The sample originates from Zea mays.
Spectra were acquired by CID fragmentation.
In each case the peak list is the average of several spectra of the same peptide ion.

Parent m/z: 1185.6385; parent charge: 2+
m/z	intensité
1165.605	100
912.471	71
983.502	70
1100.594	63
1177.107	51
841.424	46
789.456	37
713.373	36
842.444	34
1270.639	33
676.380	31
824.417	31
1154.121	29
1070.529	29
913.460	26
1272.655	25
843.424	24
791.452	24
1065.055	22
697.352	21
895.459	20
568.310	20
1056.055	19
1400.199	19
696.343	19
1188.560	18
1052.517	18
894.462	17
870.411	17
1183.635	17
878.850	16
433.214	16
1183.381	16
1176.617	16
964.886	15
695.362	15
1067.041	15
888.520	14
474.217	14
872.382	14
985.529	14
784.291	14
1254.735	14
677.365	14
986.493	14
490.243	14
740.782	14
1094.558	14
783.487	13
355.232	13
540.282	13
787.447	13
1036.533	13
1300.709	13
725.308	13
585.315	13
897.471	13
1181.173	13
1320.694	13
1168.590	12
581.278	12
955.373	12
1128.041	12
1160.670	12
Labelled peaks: y5 676.380, y6 +I 789.456, y7 +V 888.520, y9 +PD 1100.594, y11 +IS 1300.709, b5 585.315, b6 +Q 713.373, b7 +Q 841.424, b8 +A 912.471, b9 +A 983.502, b10 +S 1070.529, b12 +IS 1270.639, y8-H2O 985.529, y19-NH3²⁺ 1056.055, b6-H2O 695.362, b6-NH3 696.343, b8-H2O 894.462, b10-H2O 1052.517, b11-H2O 1165.605, parent-H2O²⁺ 1176.617, parent-NH3²⁺ 1177.107, b8 iso1 913.460
Plausible peptides:
1. IEQLTQQAASISPDVIQM[Oxidation]LLR (prob. 0.99)
Modified residues: oxidation on M18 | Formula: C102H176N28O34S | Calculated monoisotopic mass: 2369.2624 Da | Intensity explained: 52% | Order not shown by the fragments: I1-T5, I11-S12, P13-D14, Q17-R21